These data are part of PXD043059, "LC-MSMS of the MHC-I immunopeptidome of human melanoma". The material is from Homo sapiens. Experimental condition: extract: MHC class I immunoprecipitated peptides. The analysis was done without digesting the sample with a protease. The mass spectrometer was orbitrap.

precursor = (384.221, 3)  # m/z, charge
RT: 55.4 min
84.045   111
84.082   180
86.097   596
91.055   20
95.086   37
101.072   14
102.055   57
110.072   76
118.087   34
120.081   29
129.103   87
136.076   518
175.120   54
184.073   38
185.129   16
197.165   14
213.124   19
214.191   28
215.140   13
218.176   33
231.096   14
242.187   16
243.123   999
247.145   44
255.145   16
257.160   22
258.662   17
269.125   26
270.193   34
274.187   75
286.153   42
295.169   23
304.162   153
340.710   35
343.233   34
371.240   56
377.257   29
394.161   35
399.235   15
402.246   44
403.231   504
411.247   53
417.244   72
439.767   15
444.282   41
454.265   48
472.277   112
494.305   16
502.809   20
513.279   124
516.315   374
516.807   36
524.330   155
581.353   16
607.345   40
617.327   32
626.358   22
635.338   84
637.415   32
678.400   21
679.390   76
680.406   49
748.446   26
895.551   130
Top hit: KITEYLERV, confident
Mods: none; Theoretical neutral mass: 1149.6394 Da; Protein: Calpain-7 (CAPN7, Q9Y6W3); Residues: 56-64; Order taken from the database: K1-I2
Fragment annotation:
- 84.045: E-H2O immonium
- 84.082: K-NH3 immonium
- 86.097: L/I immonium
- 102.055: E immonium
- 118.087: y1+
- 136.076: Y immonium
- 214.191: a2+
- 215.140: int(IT)
- 231.096: int(TE)
- 242.187: b2+
- 257.160: y2-NH3+
- 258.662: y4++
- 274.187: y2+
- 286.153: int(ER)
- 343.233: b3+
- 394.161: int(TEY)
- 399.235: int(LER)
- 403.231: y3+
- 444.282: a4+
- 454.265: b4-H2O+
- 472.277: b4+
- 516.315: y4+
- 607.345: a5+
- 617.327: b5-H2O+
- 635.338: b5+